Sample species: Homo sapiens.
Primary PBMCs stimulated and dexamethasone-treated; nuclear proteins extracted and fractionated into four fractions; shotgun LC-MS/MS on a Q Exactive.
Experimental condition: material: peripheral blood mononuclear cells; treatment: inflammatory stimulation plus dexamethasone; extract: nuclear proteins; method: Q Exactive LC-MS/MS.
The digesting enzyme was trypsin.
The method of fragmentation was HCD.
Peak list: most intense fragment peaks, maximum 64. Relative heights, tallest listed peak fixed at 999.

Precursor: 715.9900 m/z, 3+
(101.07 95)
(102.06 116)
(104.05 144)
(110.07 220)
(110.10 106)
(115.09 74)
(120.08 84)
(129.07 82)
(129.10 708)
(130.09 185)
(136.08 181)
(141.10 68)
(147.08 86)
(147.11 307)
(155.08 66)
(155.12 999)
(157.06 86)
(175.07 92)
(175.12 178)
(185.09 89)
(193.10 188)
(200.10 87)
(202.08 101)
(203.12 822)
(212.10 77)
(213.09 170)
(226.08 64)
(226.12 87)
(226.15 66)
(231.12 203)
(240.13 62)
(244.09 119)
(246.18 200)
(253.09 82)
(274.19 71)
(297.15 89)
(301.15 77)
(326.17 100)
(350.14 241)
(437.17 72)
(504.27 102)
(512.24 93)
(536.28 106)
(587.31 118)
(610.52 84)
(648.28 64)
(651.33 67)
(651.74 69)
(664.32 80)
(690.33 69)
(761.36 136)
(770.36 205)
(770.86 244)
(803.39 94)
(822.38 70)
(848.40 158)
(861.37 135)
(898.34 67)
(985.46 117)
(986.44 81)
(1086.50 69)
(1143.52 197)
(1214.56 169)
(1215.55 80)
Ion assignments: 147.11 is y1 +K, 246.18 is y2 +V, 504.27 is y4 +EE, 690.33 is y6 +AD, 761.36 is y7 +A, 848.40 is y8 +S, 985.46 is y9 +H, 1086.50 is y10 +T, 1143.52 is y11 +G, 1214.56 is y12 +A, 664.32 is y13²⁺ +L, 770.36 is y15²⁺ +PD, 231.12 is b2 +VM, 129.10 is y1-H2O, 130.09 is y1-NH3, 301.15 is y5-H2O²⁺, 203.12 is a2, 326.17 is internal PDL, 102.06 is imm. E, 104.05 is imm. M, 110.07 is imm. H, 770.86 is y15²⁺ isotope
Best hit: VMSSSN(deam)PDLAGTHSAADEEVK
Confidence in the match: 95%
Monoisotopic mass: 2144.9532 Da | Share of listed intensity explained: 48% | Bonds covered: 13 of 20 | Source protein: Dedicator of cytokinesis protein 8 (DOCK8, Q8NF50) | Residues: 900-920 | Stretches of unproven order: V1-M2, S3-N6, P7-D8, A16-D17